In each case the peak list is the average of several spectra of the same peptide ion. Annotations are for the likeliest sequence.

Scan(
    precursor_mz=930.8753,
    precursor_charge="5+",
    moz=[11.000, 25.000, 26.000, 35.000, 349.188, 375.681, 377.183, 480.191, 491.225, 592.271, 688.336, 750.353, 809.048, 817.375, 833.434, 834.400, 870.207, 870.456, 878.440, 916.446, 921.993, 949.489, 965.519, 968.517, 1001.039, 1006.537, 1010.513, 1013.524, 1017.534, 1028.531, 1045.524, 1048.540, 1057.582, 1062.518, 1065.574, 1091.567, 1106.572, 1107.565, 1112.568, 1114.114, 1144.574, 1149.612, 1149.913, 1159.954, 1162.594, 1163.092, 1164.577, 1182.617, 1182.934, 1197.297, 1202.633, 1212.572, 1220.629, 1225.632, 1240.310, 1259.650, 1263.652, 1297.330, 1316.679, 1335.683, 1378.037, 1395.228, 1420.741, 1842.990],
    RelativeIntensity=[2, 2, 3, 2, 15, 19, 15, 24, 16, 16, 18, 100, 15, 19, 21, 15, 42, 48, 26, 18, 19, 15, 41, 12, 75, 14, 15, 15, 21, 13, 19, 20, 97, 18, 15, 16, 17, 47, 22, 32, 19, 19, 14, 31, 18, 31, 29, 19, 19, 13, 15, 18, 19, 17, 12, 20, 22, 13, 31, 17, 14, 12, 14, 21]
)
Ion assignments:
ion	m/z
y6	750.353
y6(2+)	375.681
y8	1010.513
y9	1107.565
y10	1220.629
y17(2+)	965.519
y18(2+)	1001.039
y19(2+)	1057.582
y20(2+)	1114.114
y25(2+)	1395.228
b4	377.183
b5	491.225
b6	592.271
b8	834.400
b10	1062.518
b23(2+)	1212.572
y10-18	1202.633
b7-17	688.336
b8-17	817.375
b9-17	916.446
a4	349.188
Leading candidate: FTGANTLEVEGEN[Deamidated]GKTVIN[Deamidated]FDNAIIAAGSRPIQLPFIPHEDPR [weak]; else FTGANTLEVEGEN[Deamidated]GKTVINFDN[Deamidated]AIIAAGSRPIQLPFIPHEDPR [very weak]
From protein: Dihydrolipoyl dehydrogenase (lpdA, P0A9P0) | Position in protein: 119-161 | Protein's organism: Escherichia coli

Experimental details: The biological material was derived from Escherichia coli. These are HCD spectra.